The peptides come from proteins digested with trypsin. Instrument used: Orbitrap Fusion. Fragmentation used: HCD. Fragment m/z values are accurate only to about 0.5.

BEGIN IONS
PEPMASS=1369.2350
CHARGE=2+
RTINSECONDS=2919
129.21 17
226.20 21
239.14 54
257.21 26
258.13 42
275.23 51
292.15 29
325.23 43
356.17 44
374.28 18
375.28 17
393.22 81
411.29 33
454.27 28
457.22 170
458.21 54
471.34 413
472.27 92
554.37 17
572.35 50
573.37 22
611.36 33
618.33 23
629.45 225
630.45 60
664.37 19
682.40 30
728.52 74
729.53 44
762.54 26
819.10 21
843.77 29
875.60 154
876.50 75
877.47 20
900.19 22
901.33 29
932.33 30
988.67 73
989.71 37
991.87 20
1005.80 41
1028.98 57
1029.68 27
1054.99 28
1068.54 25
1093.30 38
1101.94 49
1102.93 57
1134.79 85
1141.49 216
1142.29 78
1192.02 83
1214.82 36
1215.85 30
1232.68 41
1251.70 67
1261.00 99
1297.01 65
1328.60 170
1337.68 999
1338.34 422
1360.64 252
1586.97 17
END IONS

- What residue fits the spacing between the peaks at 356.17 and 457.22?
  The gap is 101.05, which matches threonine (T), residue mass 101.05.

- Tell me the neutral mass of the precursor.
  The neutral mass is 2736.455 Da, from (m/z − 1.00728) × 2.

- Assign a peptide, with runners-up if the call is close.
  1. AM[+15.9949]HTPKPSVGEEKDIIIFVGTPVQK - 99%

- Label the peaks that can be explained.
  129.21  y1-18
257.21  y2-18
258.13  y2-17
275.23  y2
356.17  b3
374.28  y3
454.27  y4-17
457.22  b4
458.21  b4 isotope
471.34  y4
472.27  y4 isotope
572.35  y5
573.37  y5 isotope
611.36  y6-18
629.45  y6
630.45  y6 isotope
664.37  b6-18
682.40  b6
728.52  y7
875.60  y8
876.50  y8 isotope
988.67  y9
989.71  y9 isotope
1101.94  y10
1141.49  y21^2
1192.02  y22^2
1214.82  y11
1215.85  y11 isotope
1360.64  parent-18^2
1586.97  y14